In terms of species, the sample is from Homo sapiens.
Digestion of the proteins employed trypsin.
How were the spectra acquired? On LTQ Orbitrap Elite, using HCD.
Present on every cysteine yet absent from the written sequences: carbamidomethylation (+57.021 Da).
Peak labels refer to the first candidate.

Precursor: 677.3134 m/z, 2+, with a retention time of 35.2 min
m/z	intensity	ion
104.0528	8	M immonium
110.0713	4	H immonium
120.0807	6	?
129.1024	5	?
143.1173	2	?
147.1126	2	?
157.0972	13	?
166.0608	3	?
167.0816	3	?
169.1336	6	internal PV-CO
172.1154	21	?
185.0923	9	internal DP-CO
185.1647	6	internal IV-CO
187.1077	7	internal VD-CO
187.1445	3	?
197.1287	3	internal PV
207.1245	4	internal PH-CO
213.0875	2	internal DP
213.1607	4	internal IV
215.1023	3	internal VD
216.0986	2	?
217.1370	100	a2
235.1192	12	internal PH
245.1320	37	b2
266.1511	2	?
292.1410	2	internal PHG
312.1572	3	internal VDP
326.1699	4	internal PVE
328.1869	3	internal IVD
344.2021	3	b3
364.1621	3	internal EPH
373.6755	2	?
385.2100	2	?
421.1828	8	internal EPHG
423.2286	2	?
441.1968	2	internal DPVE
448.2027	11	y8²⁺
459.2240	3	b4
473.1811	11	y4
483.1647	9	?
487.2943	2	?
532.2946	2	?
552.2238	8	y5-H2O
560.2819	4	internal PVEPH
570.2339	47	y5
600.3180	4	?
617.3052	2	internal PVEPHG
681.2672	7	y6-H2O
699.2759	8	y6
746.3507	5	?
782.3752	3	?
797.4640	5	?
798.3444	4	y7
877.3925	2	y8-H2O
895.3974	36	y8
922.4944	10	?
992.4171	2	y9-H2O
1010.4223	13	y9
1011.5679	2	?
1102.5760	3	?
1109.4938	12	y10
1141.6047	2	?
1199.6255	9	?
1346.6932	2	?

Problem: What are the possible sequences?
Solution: MIVDPVEPHGEM
Match confidence: 0.99

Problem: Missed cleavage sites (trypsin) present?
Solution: Zero.

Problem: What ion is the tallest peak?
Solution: The peak at m/z 217.1370 belongs to a2, i.e. the first 2 residues (MI), charge 1+, minus CO.

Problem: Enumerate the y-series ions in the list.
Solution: y4, y5, y6, y7, y8, y9 and y10.

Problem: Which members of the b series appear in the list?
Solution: b2, b3 and b4.